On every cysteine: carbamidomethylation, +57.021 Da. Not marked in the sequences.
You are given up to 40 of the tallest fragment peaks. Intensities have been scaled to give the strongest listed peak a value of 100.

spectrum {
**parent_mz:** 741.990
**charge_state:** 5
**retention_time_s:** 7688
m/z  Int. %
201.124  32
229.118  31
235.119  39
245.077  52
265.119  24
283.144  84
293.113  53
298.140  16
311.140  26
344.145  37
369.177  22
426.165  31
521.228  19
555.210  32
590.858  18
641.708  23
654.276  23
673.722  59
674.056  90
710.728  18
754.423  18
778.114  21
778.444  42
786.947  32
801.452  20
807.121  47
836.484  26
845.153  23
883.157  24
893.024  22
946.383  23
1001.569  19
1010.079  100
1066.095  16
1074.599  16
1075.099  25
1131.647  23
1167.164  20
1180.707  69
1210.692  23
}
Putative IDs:
- YFDEVYEIDLSALEPHLVGPHTPDLARPISALK [strong]
PTMs: none
Elemental formula: C171H261N41O51
Theoretical neutral mass: 3704.9090 Da
Observed mass: 3704.914 Da
Order not fixed by the main ion series: Y1-F2, Y6-E7, D9-L10, A12-L13, P15-H16, G19-T22, P23-K33
Fragment matches:
ion	m/z
y19^2	1010.079
y19^3 iso1	674.056
a2	283.144
y11	1180.707
y19^3	673.722
YE internal	293.113
DE internal	245.077
y23^3	807.121
y22^3 iso1	778.444
PH internal	235.119
DEV internal	344.145
y15^2	786.947
y4-NH3^2	201.124
b4	555.210
b3	426.165
EV internal	229.118
y16^2	836.484
b2	311.140
y20^2 iso1	1075.099
YE-CO internal	265.119
y25^3	883.157
b5	654.276
b7	946.383
y17^2	893.024
y22^3	778.114
EVYE internal	521.228
y19-NH3^2	1001.569
y11^2	590.858
y20-NH3^2	1066.095
y20^2	1074.599

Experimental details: Recorded for this sample: organism: Bdellovibrio bacteriovorus; material: cells; extract: whole cell extract; method: Q Exactive, HCD, 120 min gradient. The proteins were cleaved with trypsin. The data were collected using HCD fragmentation.